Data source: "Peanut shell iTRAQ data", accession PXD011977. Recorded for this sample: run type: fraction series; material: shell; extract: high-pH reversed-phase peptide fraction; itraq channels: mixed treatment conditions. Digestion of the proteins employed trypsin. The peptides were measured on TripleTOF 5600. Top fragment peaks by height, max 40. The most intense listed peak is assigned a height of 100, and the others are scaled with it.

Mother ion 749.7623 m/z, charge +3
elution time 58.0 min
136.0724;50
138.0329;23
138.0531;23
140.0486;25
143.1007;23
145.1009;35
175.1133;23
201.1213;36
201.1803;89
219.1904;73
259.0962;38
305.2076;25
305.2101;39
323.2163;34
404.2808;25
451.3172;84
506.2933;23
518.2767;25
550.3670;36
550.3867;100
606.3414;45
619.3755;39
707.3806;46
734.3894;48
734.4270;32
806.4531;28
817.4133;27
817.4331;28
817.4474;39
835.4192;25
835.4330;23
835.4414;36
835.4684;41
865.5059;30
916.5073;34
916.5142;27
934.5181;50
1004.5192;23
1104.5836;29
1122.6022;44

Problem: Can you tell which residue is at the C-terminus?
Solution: That is lysine (K).

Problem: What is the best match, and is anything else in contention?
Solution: [iTRAQ8plex]-NSLDTVTSFIDSIVK[iTRAQ8plex], near certain, 99%

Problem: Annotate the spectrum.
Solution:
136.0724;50 ?
138.0329;23 ?
138.0531;23 ?
140.0486;25 ?
143.1007;23 ?
145.1009;35 ?
175.1133;23 ?
201.1213;36 ?
201.1803;89 ?
219.1904;73 ?
259.0962;38 ?
305.2076;25 ?
305.2101;39 ?
323.2163;34 ?
404.2808;25 ?
451.3172;84 y(1)
506.2933;23 b(2)
518.2767;25 ?
550.3670;36 ?
550.3867;100 y(2)
606.3414;45 ?
619.3755;39 b(3)
707.3806;46 ?
734.3894;48 b(4)
734.4270;32 ?
806.4531;28 y(12)-NH3²⁺
817.4133;27 ?
817.4331;28 b(5)-H2O
817.4474;39 ?
835.4192;25 ?
835.4330;23 ?
835.4414;36 b(5)
835.4684;41 ?
865.5059;30 ?
916.5073;34 b(6)-H2O
916.5142;27 ?
934.5181;50 b(6)
1004.5192;23 ?
1104.5836;29 b(8)-H2O
1122.6022;44 b(8)

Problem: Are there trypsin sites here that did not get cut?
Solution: Zero.

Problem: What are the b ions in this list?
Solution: b2, b3, b4, b5, b6 and b8.